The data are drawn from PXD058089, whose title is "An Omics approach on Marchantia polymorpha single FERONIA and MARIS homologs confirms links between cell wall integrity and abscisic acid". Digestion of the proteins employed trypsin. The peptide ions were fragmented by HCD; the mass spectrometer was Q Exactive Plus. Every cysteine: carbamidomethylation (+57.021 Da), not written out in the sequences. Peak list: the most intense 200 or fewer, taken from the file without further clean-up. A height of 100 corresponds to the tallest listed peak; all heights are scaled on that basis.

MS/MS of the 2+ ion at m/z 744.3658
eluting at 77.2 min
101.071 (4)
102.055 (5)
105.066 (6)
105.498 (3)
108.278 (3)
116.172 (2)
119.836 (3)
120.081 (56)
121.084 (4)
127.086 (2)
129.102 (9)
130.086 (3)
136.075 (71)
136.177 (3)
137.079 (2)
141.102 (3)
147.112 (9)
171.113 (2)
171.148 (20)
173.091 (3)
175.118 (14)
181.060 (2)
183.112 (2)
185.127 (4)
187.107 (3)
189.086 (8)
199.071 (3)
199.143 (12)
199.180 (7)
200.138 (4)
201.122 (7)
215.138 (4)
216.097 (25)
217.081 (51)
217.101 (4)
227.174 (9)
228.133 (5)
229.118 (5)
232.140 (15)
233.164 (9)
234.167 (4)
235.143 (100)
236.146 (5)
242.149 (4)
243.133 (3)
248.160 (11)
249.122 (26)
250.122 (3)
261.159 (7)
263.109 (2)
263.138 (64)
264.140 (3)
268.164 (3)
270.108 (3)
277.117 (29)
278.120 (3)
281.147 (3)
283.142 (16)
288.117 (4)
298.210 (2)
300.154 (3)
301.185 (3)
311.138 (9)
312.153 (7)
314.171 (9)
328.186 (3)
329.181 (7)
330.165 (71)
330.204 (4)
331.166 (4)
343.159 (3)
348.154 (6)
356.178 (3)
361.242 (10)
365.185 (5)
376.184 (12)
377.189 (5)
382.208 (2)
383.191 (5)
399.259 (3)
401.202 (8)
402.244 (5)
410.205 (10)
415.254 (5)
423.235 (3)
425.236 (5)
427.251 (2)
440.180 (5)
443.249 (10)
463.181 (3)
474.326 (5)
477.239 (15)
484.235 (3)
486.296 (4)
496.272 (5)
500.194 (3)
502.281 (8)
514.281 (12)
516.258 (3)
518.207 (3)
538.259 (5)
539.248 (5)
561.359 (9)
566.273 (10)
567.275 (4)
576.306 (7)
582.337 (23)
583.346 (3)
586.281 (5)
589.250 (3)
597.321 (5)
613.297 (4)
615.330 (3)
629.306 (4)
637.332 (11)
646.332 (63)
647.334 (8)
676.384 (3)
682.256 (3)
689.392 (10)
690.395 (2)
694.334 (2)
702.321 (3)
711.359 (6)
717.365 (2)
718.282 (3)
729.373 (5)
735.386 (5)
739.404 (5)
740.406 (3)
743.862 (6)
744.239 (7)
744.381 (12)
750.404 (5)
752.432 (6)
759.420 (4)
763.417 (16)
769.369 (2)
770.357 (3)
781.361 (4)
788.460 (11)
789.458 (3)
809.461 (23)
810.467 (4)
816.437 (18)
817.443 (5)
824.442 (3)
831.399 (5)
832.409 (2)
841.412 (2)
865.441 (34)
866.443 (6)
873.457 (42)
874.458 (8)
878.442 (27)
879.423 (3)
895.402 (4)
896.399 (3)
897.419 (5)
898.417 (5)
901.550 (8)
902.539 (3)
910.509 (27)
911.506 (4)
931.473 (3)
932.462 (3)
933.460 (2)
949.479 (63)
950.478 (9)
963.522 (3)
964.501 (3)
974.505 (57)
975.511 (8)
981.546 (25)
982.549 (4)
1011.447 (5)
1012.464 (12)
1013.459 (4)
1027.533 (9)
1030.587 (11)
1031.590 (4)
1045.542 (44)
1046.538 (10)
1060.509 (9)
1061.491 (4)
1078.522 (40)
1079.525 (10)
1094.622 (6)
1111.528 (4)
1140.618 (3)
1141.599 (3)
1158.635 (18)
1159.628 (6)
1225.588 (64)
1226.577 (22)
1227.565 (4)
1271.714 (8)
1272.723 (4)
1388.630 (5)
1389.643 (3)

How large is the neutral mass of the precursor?
1486.717 Da, i.e. (m/z − 1.00728) × 2.

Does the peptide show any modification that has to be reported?
Nope.

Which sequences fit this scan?
VYFEADSDSLLTK
Certainty: 0.99

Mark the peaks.
* 102.055 = immonium E
* 120.081 = immonium F
* 121.084 = immonium F M+1
* 129.102 = y1-H2O
* 130.086 = y1-NH3
* 136.075 = immonium Y
* 137.079 = immonium Y M+1
* 147.112 = y1
* 235.143 = a2
* 236.146 = a2 M+1
* 248.160 = y2
* 263.138 = b2
* 264.140 = b2 M+1
* 348.154 = internal-FEA
* 361.242 = y3
* 382.208 = y7++
* 410.205 = b3
* 415.254 = internal-SLLT
* 440.180 = internal-YFE
* 463.181 = internal-FEAD
* 474.326 = y4
* 539.248 = b4
* 561.359 = y5
* 613.297 = y11++
* 676.384 = y6
* 763.417 = y7
* 878.442 = y8
* 931.473 = y9-H2O
* 949.479 = y9
* 950.478 = y9 M+1
* 1060.509 = y10-H2O
* 1061.491 = y10-NH3
* 1078.522 = y10
* 1079.525 = y10 M+1
* 1225.588 = y11
Likely also present: SELLATGGIPM(ox)GIGR, 2+, precursor 744.40. Ions: y1 175.118, b2 217.081, y2 232.140, b3 330.165, y4 402.244, b4 443.249, b5 514.281, b6 615.330, y6 646.332, b8 729.373, y7 759.420, y8 816.437, y9 873.457, y10 974.505, y11 1045.542, y13 1271.714